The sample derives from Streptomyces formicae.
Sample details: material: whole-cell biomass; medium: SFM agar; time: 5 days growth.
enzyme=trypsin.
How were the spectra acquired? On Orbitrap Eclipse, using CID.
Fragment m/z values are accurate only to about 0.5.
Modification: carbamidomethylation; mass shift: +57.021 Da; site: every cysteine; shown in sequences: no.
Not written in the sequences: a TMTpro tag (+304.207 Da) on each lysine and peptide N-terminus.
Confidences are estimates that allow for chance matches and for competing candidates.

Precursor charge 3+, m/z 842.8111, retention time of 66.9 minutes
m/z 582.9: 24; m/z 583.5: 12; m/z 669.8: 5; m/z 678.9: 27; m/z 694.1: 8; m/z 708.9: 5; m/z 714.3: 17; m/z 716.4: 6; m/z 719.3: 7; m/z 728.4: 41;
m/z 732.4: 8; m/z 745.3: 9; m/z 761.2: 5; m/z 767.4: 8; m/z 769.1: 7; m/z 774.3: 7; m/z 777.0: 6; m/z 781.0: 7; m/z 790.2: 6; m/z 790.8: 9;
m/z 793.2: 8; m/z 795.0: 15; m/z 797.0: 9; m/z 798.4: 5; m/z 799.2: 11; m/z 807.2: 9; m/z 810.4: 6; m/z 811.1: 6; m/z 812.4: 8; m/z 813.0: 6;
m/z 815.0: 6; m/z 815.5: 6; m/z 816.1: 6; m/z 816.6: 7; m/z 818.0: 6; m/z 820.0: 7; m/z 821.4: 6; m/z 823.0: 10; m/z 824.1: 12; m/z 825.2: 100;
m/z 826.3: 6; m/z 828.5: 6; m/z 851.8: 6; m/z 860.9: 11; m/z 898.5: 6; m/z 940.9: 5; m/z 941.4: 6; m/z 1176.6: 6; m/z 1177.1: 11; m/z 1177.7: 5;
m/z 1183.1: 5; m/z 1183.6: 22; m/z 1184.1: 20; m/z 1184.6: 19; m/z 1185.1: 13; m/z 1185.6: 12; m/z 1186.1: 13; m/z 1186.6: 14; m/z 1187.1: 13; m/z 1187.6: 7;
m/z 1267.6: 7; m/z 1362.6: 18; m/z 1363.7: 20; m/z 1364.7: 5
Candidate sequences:
1. TNLVKPGLTYANPASTDR 90%
Formula: C99[13C]14H186N26[15N]4O34
Calculated mass: 2525.4099 Da
Error: +0.6 ppm
Bond coverage: 4 of 17
From protein: Putative secreted solute-binding protein (KY5_6176, A0A291QI87)
Measured neutral mass: 2525.411 Da
Order not shown by the fragments: T1-V4, P6-T9, Y10-D17
Fragment annotation: 582.9 b5^2, 1362.6 y13, 714.3 b4-H2O, 1177.1 b17^2, 732.4 b4, 767.4 b9^2